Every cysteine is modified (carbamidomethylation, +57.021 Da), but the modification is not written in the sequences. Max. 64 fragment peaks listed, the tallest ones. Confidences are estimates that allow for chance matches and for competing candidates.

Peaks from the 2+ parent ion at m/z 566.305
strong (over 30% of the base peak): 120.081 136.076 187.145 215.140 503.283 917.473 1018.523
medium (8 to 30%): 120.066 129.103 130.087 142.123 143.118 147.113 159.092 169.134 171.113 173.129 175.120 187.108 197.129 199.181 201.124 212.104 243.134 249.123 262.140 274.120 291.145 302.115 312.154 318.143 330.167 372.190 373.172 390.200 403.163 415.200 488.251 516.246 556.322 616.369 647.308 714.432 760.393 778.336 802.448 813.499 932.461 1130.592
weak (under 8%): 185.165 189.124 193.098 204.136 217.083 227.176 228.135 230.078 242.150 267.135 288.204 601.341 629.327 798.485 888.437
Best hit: ITDWILQDK (99%)
Elemental formula: C52H82N12O16
Calculated mass: 1130.5972 Da
Explained intensity: 56%
Backbone bonds with an ion: 8 of 8
Observed mass: 1130.595 Da
Residues the ladder does not order: none
Annotated peaks:
* 147.113 = y1 +K
* 262.140 = y2 +D
* 390.200 = y3 +Q
* 503.283 = y4 +L
* 616.369 = y5 +I
* 802.448 = y6 +W
* 917.473 = y7 +D
* 1018.523 = y8 +T
* 215.140 = b2 +IT
* 330.167 = b3 +D
* 516.246 = b4 +W
* 629.327 = b5 +I
* 129.103 = y1-H2O
* 130.087 = y1-NH3
* 372.190 = y3-H2O
* 373.172 = y3-NH3
* 197.129 = b2-H2O
* 312.154 = b3-H2O
* 187.145 = a2
* 488.251 = a4
* 199.181 = int(IL-CO)
* 217.083 = int(TD)
* 227.176 = int(IL)
* 242.150 = int(LQ)
* 274.120 = int(DW-CO)
* 302.115 = int(DW)
* 403.163 = int(TDW)
* 415.200 = int(DWI)
* 159.092 = Imm-W

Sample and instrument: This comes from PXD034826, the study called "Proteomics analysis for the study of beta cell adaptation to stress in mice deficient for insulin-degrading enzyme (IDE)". Sample organism: Mus musculus. Experimental condition: strain: NOD; material: pancreatic islets. Proteolysis: trypsin. The data come from timsTOF. Charge deconvolution was applied to those fragments whose charge was readable.